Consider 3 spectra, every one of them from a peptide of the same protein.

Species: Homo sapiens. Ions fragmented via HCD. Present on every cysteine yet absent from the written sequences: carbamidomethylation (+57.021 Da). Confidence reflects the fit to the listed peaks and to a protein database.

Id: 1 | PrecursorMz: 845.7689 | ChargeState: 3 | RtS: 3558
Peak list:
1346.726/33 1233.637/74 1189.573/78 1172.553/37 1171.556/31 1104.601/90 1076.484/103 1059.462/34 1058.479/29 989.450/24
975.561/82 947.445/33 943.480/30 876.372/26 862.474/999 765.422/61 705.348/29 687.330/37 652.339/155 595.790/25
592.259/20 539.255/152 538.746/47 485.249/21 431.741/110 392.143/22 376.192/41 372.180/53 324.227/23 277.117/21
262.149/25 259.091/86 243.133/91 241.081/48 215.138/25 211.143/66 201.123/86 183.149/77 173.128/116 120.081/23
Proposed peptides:
- TVFEDLNQELLEELPILYNSR | 99%
Peak labels: 120.08 (imm(F)); 173.13 (a2); 183.15 (int(LP-CO)); 201.12 (b2); 211.14 (int(LP)); 215.14 (int(EL-CO)); 241.08 (int(EE-H2O)); 243.13 (int(EL)); 259.09 (int(EE)); 262.15 (y2); 277.12 (int(FE)); 324.23 (int(LPI)); 376.19 (y3); 392.14 (int(FED)); 431.74 (y7++); 539.26 (y4); 592.26 (b5); 652.34 (y5); 687.33 (b6-H2O); 705.35 (b6); 765.42 (y6); 862.47 (y7); 947.45 (b8); 975.56 (y8); 1058.48 (b9-H2O); 1059.46 (b9-NH3); 1076.48 (b9); 1104.60 (y9); 1171.56 (b10-H2O); 1172.55 (b10-NH3); 1189.57 (b10); 1233.64 (y10); 1346.73 (y11)

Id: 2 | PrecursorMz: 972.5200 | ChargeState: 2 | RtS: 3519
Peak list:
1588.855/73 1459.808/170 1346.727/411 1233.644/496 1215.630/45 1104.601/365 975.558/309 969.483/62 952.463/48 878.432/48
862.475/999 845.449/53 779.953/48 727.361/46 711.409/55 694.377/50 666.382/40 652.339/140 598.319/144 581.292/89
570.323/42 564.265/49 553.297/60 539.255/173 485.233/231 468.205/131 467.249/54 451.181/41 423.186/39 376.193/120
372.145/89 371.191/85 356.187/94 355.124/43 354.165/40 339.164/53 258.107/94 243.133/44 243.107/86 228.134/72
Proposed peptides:
- LNQELLEELPILYNSR | 99%
Peak labels: 228.13 (b2); 243.11 (int(NQ)); 243.13 (int(EL)); 258.11 (int(QE)); 339.16 (b3-NH3); 356.19 (b3); 371.19 (int(QEL)); 376.19 (y3); 468.21 (b4-NH3); 485.23 (b4); 539.26 (y4); 570.32 (a5); 581.29 (b5-NH3); 598.32 (b5); 652.34 (y5); 694.38 (b6-NH3); 845.45 (y7-NH3); 862.48 (y7); 952.46 (b8-NH3); 969.48 (b8); 975.56 (y8); 1104.60 (y9); 1215.63 (y10-H2O); 1233.64 (y10); 1346.73 (y11); 1459.81 (y12); 1588.86 (y13)

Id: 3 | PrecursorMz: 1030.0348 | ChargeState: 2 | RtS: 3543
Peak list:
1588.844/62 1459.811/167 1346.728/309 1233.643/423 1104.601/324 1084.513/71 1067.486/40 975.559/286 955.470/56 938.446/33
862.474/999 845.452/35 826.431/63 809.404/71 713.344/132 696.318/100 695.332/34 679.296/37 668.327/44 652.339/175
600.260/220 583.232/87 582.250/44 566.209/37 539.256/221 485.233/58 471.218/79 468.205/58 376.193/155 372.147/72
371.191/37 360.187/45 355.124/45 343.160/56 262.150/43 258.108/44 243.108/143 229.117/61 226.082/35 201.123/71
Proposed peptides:
- DLNQELLEELPILYNSR | 99%
Peak labels: 201.12 (a2); 229.12 (b2); 243.11 (int(NQ)); 258.11 (int(QE)); 262.15 (y2); 343.16 (b3); 371.19 (int(QEL)); 376.19 (y3); 471.22 (b4); 485.23 (int(LNQE)); 539.26 (y4); 582.25 (b5-H2O); 583.23 (b5-NH3); 600.26 (b5); 652.34 (y5); 695.33 (b6-H2O); 696.32 (b6-NH3); 713.34 (b6); 809.40 (b7-NH3); 826.43 (b7); 845.45 (y7-NH3); 862.47 (y7); 938.45 (b8-NH3); 955.47 (b8); 975.56 (y8); 1067.49 (b9-NH3); 1084.51 (b9); 1104.60 (y9); 1233.64 (y10); 1346.73 (y11); 1459.81 (y12); 1588.84 (y13)

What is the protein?
Bridging integrator 2 (BIN2, Q9UBW5).

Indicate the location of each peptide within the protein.
TVFEDLNQELLEELPILYNSR (182-202), DLNQELLEELPILYNSR (186-202), LNQELLEELPILYNSR (187-202).

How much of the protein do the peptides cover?
The coverage comes to 21 of 565 residues, or 4%.